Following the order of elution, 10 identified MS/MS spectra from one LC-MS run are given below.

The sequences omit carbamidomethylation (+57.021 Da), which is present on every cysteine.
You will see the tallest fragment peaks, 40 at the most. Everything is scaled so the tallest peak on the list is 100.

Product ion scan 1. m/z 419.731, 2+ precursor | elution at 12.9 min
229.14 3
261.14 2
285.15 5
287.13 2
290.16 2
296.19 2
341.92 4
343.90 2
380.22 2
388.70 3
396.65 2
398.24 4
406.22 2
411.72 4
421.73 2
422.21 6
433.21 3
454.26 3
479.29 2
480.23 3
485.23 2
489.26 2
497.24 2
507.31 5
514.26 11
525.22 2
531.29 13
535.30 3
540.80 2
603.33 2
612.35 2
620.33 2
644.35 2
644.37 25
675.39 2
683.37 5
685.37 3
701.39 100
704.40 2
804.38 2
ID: HGLNIER (confident, 99%)
Modifications: none | Formula: C35H59N13O11 | Taxon: Brucella abortus
Fragment annotation: 701.39 = y6+ | 644.37 = y5+ | 531.29 = y4+ | 514.26 = y4-NH3+ | 422.21 = b4+ | 285.15 = GLN internal | 683.37 = y6-H2O+ | 398.24 = GLNI internal | 535.30 = b5+ | 287.13 = y2-NH3+ | 290.16 = b3-H2O+

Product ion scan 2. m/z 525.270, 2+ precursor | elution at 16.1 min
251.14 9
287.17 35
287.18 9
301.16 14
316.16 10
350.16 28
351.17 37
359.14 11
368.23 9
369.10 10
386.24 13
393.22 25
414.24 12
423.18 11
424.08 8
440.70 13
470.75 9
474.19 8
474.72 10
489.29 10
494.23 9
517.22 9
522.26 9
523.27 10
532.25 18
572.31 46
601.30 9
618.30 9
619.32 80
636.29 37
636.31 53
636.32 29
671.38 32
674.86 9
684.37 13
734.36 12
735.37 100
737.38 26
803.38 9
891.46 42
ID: SAGVVGEVM[+15.9949]GK (probable, 90%)
Modifications: oxidation on M9 | Formula: C43H76N12O16S | Taxon: Brucella abortus
Fragment annotation: 735.37 = y7+ | 636.31 = y6+ | 572.31 = y6-CH4SO+ | 891.46 = y9+ | 351.17 = y3+ | 287.17 = y3-CH4SO+ | 671.38 = y7-CH4SO+ | 386.24 = a5+ | 414.24 = b5+ | 618.30 = y6-H2O+

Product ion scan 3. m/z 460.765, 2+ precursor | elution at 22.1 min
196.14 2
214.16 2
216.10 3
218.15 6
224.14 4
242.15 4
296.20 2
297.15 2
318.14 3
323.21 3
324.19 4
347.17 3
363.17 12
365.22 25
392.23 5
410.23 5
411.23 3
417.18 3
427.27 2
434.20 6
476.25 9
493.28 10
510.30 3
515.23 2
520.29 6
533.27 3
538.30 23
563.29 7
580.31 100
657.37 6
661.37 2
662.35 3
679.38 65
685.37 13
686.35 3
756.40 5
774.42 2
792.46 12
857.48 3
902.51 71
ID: QLVSQFAK (confident, 99%)
Modifications: none | Formula: C42H69N11O12 | Taxon: Brucella abortus
Fragment annotation: 580.31 = y5+ | 679.38 = y6+ | 365.22 = y3+ | 538.30 = b5-H2O+ | 685.37 = b6-H2O+ | 792.46 = y7+ | 363.17 = SQF internal | 493.28 = y4+ | 476.25 = y4-NH3+ | 563.29 = y5-NH3+ | 434.20 = SQFA internal | 218.15 = y2+ | 756.40 = b7-H2O+ | 224.14 = b2-H2O+ | 242.15 = b2+ | 324.19 = b3-NH3+ | 686.35 = b6-NH3+ | 216.10 = SQ internal | 411.23 = b4-NH3+ | 662.35 = y6-NH3+ | 323.21 = b3-H2O+ | 347.17 = QFA internal | 214.16 = a2+ | 661.37 = y6-H2O+ | 774.42 = b7+

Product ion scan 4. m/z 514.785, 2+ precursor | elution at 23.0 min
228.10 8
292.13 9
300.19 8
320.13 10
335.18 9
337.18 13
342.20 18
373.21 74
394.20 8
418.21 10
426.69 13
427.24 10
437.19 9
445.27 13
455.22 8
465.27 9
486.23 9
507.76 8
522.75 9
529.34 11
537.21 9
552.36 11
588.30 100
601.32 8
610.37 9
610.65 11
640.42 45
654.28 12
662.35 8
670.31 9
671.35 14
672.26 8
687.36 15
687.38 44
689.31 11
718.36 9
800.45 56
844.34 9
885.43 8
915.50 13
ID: LDLVSQPEK (confident, 99%)
Modifications: none | Formula: C45H77N11O16 | Taxon: Brucella abortus
Fragment annotation: 588.30 = y5+ | 373.21 = y3+ | 800.45 = y7+ | 687.38 = y6+ | 342.20 = b3+ | 915.50 = y8+ | 335.18 = y6-H2O++ | 300.19 = LVS internal

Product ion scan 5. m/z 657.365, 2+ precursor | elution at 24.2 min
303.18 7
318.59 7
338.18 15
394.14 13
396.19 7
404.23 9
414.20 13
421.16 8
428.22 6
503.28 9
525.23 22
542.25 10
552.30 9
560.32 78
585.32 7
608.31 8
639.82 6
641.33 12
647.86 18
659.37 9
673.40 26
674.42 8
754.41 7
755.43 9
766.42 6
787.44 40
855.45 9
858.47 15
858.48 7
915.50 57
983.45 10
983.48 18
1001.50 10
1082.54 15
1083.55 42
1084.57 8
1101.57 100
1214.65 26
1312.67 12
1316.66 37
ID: VIGEGANLGVTQR (confident, 99%)
Modifications: none | Formula: C55H96N18O19 | Taxon: Brucella abortus
Fragment annotation: 1101.57 = y11+ | 560.32 = y5+ | 915.50 = y9+ | 1083.55 = y11-H2O+ | 787.44 = y7+ | 1214.65 = y12+ | 673.40 = y6+ | 641.33 = b7+ | 404.23 = y3+ | 754.41 = b8+ | 858.48 = y8+ | 303.18 = y2+

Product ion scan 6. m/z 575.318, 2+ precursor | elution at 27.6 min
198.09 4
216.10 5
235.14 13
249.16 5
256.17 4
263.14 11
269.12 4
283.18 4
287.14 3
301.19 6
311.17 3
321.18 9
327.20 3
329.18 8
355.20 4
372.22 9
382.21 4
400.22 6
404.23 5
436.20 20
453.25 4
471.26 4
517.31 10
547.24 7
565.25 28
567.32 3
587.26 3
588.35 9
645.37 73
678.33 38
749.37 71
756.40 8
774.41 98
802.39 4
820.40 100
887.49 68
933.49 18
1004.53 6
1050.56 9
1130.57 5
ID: VYIEGALQTR (confident, 99%)
Modifications: none | Formula: C51H84N14O16 | Taxon: Brucella abortus
Fragment annotation: 774.41 = y7+ | 645.37 = y6+ | 887.49 = y8+ | 235.14 = a2+ | 263.14 = b2+ | 517.31 = y4+ | 1050.56 = y9+ | 588.35 = y5+ | 756.40 = y7-H2O+ | 404.23 = y3+

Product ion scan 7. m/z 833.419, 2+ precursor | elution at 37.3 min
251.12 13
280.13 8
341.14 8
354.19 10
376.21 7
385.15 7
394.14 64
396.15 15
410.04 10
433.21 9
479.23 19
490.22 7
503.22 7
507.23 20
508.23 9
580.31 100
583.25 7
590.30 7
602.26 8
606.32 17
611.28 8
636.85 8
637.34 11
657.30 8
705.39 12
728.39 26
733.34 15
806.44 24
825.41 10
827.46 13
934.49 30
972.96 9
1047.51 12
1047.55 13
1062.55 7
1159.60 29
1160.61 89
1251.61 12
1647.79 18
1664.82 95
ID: FMDLPQGATVGSSSLR (probable, 90%)
Modifications: none | Formula: C71H116N20O24S | Taxon: Brucella abortus
Fragment annotation: 580.31 = y12++ | 394.14 = b3+ | 934.49 = y10+ | 1159.60 = y12+ | 806.44 = y8+ | 606.32 = y6+ | 251.12 = a2+ | 705.39 = y7+ | 637.34 = y13++ iso1 | 636.85 = y13++ | 1062.55 = y11+

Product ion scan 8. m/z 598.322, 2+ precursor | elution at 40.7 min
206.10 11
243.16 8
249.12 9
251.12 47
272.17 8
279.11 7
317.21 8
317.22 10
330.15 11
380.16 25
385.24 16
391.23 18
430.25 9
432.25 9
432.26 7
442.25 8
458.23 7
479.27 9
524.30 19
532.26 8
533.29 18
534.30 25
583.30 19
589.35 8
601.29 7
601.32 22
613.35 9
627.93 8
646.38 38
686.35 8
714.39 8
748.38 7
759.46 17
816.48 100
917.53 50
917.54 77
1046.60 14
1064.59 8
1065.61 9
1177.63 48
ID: MFTGIITDIGK (confident, 99%)
Modifications: none | Formula: C54H90N12O16S | Taxon: Brucella abortus
Fragment annotation: 816.48 = y8+ | 917.53 = y9+ | 251.12 = a2+ | 646.38 = y6+ | 380.16 = b3+ | 533.29 = y5+ | 759.46 = y7+ | 385.24 = TGII internal | 1046.60 = y10-H2O+ | 317.22 = y3+ | 249.12 = FT internal | 432.25 = y4+ | 1064.59 = y10+ | 532.26 = b5-H2O+ | 279.11 = b2+

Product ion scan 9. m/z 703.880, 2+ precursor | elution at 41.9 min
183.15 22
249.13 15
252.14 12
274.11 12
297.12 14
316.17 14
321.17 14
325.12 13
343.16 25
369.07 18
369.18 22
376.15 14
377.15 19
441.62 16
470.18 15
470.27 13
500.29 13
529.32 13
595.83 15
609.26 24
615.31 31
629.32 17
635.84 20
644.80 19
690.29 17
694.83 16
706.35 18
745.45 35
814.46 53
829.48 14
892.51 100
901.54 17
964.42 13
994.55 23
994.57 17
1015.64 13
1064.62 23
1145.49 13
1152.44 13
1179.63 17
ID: LNDATFADLSVLK (probable, 90%)
Modifications: none | Formula: C63H103N15O21 | Taxon: Brucella abortus
Fragment annotation: 892.51 = y8+ | 745.45 = y7+ | 343.16 = b3+ | 1064.62 = y10+ | 1179.63 = y11+

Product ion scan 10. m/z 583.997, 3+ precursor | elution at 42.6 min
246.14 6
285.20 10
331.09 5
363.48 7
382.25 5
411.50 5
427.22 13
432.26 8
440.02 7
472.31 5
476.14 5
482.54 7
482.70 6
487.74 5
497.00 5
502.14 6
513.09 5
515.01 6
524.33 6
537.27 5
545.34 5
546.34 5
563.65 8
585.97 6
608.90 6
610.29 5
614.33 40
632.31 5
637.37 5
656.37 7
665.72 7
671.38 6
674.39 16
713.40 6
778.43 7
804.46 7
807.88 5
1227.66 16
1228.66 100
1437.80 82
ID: AAGLPLPEDLVELEKR (probable, 90%)
Modifications: none | Formula: C78H132N20O25 | Taxon: Brucella abortus
Fragment annotation: 1437.80 = y12+ | 614.33 = y10++ | 1227.66 = y10+ | 674.39 = y5+ | 432.26 = y3+ | 656.37 = y5-H2O+ | 804.46 = y14++ | 545.34 = y4+

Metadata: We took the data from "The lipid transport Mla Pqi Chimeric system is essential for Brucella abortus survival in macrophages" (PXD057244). The sample derives from Brucella abortus. The study characterises Mpc, a lipid transport complex with homology to the Mla and Pqi systems, in Brucella abortus, looking at its roles in envelope stress tolerance, macrophage survival and outer membrane vesicle lipid composition. This proteomics dataset is a Strep-tag pull-down of MpcA from a strain carrying chromosomal MpcA-StrepTag, used to identify its interaction partners. Sample details: material: cell lysate; extract: Strep-tag affinity pull-down of MpcA (MagStrep XT beads). Digested with trypsin. MS instrument: timsTOF Pro.